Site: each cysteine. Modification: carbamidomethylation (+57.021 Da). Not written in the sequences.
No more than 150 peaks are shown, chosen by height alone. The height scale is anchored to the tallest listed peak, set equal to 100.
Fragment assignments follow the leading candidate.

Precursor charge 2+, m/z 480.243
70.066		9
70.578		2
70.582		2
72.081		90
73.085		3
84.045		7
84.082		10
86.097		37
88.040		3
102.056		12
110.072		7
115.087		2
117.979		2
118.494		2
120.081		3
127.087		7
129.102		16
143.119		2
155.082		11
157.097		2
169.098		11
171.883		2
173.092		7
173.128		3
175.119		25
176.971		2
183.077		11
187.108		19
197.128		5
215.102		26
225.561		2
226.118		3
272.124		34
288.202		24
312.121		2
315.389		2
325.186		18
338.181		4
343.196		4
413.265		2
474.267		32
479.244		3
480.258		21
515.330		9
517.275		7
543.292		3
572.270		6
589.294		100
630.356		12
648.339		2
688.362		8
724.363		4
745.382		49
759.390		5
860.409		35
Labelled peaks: y_1 = 175.119; y_2 = 288.202; y_4 = 474.267; y_5 = 589.294; y_6 = 688.362; y_7 = 745.382; y_8 = 860.409; b_2 = 215.102; b_3 = 272.124; y_5-17 = 572.270; a_2 = 187.108; internal-GV-28 = 129.102; internal-GV = 157.097; imm. V = 72.081; imm. E-18 = 84.045; imm. L/I = 86.097; imm. D = 88.040; imm. E = 102.056; imm. V M+1 = 73.085
Leading candidate: VDGVN(deam)GELR, probability 99%
Molecular formula: C39H66N12O16
Calculated mass: 958.4720 Da
Intensity explained: 72%
Bonds covered: 7 of 8
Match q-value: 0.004
From protein: Phosphogluconate dehydratase (edd, P31961)
Position in protein: 546-554
Neutral mass: 958.471 Da
Order taken from the database: G6-E7

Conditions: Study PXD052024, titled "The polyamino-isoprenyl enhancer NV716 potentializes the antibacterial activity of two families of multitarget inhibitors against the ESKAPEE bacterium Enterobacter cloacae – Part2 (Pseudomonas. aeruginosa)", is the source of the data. The sample is from Pseudomonas aeruginosa BWHPSA046. Recorded for this sample: strain: PAO1; material: total cell lysate; extract: streptavidin enrichment of desthiobiotin-clicked proteins. Proteins were digested with trypsin. The mass spectrometer was Q Exactive Plus. Fragments with a clear isotope pattern were recalculated as singly charged ions.